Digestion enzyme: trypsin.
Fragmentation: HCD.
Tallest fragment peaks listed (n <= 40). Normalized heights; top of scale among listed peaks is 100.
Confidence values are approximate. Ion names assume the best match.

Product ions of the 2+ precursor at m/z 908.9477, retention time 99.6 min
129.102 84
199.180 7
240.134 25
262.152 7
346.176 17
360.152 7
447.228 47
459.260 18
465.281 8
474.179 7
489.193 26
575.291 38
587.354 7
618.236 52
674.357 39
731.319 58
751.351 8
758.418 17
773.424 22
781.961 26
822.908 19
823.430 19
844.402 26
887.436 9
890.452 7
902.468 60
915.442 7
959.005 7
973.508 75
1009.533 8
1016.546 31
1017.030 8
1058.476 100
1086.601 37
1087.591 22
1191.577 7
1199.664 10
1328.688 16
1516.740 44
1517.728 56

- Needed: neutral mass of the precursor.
  Computed: 1815.881 Da. Method: (m/z − 1.00728) × 2.

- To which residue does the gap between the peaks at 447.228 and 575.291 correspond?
  The gap is 128.063, which matches glutamine (Q), residue mass 128.059.

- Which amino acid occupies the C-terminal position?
  Arginine, i.e. R.

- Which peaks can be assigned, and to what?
  262.152 (y2) | 360.152 (b3) | 447.228 (y4) | 474.179 (SQEE internal) | 489.193 (b4) | 575.291 (y5) | 618.236 (b5) | 674.357 (y6) | 731.319 (b6) | 773.424 (y7) | 844.402 (b7) | 902.468 (y8) | 915.442 (b8) | 973.508 (y9) | 1086.601 (y10) | 1199.664 (y11)

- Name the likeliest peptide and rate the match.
  [+43.0058]-TSQEELLAEVVQGQSR
Est. probability: 0.90